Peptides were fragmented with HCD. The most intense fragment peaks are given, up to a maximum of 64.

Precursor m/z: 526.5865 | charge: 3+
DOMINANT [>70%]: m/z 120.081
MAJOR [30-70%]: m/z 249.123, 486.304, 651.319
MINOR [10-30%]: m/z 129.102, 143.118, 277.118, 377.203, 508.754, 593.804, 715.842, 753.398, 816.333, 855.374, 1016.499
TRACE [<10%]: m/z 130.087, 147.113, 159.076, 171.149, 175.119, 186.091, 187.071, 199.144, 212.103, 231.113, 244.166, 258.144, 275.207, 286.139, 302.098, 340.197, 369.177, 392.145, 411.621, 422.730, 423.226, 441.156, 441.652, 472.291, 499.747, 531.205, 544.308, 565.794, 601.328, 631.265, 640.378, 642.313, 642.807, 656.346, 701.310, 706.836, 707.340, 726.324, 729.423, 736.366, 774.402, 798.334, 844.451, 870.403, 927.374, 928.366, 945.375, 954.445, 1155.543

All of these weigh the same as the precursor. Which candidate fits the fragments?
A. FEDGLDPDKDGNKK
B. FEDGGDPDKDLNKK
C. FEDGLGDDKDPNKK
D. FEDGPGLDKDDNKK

Option: C; peptide: FEDGLGDDKDPNKK.

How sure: 0.99
Explained peaks:
* 120.08 = immonium F
* 129.10 = y1-H2O
* 130.09 = y1-NH3
* 147.11 = y1
* 212.10 = internal PN
* 249.12 = a2
* 275.21 = y2
* 277.12 = b2
* 286.14 = internal DGL
* 302.10 = internal EDG
* 340.20 = internal PNK
* 392.15 = b3
* 422.73 = y7++
* 486.30 = y4
* 499.75 = y9-H2O++
* 508.75 = y9++
* 593.80 = y11++
* 601.33 = y5
* 642.31 = y12-H2O++
* 642.81 = y12-NH3++
* 651.32 = y12++
* 706.84 = y13-H2O++
* 707.34 = y13-H2O++ 13C
* 715.84 = y13++
* 729.42 = y6
* 844.45 = y7
* 1016.50 = y9